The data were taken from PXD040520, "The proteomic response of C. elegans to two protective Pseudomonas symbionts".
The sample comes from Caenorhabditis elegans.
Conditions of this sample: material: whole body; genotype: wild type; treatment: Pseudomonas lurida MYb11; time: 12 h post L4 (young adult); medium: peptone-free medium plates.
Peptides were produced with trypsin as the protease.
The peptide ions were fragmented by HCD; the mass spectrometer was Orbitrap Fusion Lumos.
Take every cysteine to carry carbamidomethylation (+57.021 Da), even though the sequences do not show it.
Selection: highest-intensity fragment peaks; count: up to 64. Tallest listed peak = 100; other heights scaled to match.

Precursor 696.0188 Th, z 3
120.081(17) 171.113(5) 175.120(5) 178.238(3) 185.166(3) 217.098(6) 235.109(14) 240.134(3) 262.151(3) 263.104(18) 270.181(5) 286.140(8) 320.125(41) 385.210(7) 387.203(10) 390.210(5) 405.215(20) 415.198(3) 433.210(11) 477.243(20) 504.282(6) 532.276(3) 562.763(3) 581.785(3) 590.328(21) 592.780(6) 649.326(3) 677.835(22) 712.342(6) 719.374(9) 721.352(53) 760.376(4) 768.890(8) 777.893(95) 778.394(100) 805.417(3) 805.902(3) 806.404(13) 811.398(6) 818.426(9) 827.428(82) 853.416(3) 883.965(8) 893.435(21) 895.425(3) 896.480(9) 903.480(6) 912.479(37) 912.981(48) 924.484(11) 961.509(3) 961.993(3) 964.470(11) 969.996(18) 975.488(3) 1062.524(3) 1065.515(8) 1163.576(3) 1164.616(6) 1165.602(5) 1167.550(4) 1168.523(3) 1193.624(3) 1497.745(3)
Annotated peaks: -
Proposed peptides: no peptide assigned
Precursor neutral mass: 2085.035 Da